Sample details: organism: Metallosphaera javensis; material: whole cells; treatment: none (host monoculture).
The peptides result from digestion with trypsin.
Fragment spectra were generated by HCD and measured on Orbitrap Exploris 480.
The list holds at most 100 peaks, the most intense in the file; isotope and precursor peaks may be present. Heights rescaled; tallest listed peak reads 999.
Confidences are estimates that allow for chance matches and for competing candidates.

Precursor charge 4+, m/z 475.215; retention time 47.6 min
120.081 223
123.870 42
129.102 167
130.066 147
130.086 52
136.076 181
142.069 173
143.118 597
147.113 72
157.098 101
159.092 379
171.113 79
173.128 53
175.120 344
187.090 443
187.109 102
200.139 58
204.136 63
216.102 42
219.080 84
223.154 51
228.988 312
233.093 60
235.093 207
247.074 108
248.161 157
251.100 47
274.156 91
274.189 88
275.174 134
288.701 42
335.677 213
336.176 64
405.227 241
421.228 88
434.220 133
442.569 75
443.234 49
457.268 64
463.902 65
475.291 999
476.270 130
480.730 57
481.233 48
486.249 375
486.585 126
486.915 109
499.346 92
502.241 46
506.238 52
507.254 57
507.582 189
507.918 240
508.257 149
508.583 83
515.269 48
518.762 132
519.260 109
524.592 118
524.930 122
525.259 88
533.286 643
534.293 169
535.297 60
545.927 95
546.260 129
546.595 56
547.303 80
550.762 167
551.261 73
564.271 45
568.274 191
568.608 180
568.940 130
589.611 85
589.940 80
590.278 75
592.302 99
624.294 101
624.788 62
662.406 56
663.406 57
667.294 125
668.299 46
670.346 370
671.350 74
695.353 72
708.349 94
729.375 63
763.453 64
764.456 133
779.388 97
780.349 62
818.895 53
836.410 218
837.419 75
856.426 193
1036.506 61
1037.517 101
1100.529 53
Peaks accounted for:
  175.12 y(1) +R
  274.19 y(2) +V
  405.23 y(3) +M
  533.29 y(4) +Q
  670.35 y(5) +H
  335.68 y(5)++
  856.43 y(6) +W
  502.24 y(7)++ +M[Oxidation]
  1100.53 y(8) +P
  550.76 y(8)++
  624.29 y(9)++ +F
  695.35 y(10)++ +K[Methyl]
  463.90 y(10)+++
  507.58 y(11)+++ +M
  545.93 y(12)+++ +D
  589.61 y(13)+++ +M
  518.76 y(8)-CH4SO++
  235.09 a(2)
  421.23 int(MK[Methyl]F)
  120.08 immonium F
  159.09 immonium W
  336.18 y(5)++ isotope
  507.92 y(11)+++ isotope
  508.26 y(11)+++ 2nd isotope
  519.26 y(8)-CH4SO++ isotope
  534.29 y(4) isotope
  535.30 y(4) 2nd isotope
  546.26 y(12)+++ isotope
  546.60 y(12)+++ 2nd isotope
  551.26 y(8)++ isotope
  589.94 y(13)+++ isotope
  590.28 y(13)+++ 2nd isotope
  671.35 y(5) isotope
Best match: MMDMK[Methyl]FPM[Oxidation]WHQMVR [leaning]; MMD[Methyl]MKFPM[Oxidation]WHQMVR [doubtful]
The fragments leave the site open.
Observed mass: 1896.831 Da